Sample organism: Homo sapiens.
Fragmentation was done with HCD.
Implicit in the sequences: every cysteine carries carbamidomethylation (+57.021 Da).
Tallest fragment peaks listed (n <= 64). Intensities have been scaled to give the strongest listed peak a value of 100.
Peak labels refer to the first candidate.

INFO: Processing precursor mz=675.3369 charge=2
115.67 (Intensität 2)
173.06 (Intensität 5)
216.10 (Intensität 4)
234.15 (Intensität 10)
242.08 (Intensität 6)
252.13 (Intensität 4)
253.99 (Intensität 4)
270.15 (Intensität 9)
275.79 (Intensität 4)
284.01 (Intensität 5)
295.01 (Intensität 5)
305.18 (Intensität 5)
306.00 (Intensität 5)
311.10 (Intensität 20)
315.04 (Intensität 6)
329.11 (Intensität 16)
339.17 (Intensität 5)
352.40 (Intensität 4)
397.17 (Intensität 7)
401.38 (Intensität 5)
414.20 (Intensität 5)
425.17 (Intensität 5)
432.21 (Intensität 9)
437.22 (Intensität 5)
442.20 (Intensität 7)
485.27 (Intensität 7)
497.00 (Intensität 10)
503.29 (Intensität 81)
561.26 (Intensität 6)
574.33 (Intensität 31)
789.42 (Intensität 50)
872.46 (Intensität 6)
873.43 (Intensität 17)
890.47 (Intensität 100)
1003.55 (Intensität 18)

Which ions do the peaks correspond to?
173.06 b2 | 216.10 internal-TN | 234.15 y2 | 242.08 b3-H2O | 270.15 internal-TAP | 305.18 y3 | 329.11 b4-H2O | 437.22 y9-NH3^2+ | 442.20 b5-H2O | 485.27 y5-H2O | 503.29 y5 | 561.26 b6 | 574.33 y6 | 789.42 y8 | 872.46 y9-H2O | 873.43 y9-NH3 | 890.47 y9 | 1003.55 y10

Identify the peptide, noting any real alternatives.
GDSSLTNTAPTASK 99%

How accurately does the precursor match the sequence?
m/z (calc) = 675.3308; error = +9.0 ppm.

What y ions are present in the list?
y2, y3, y5, y6, y8, y9 and y10.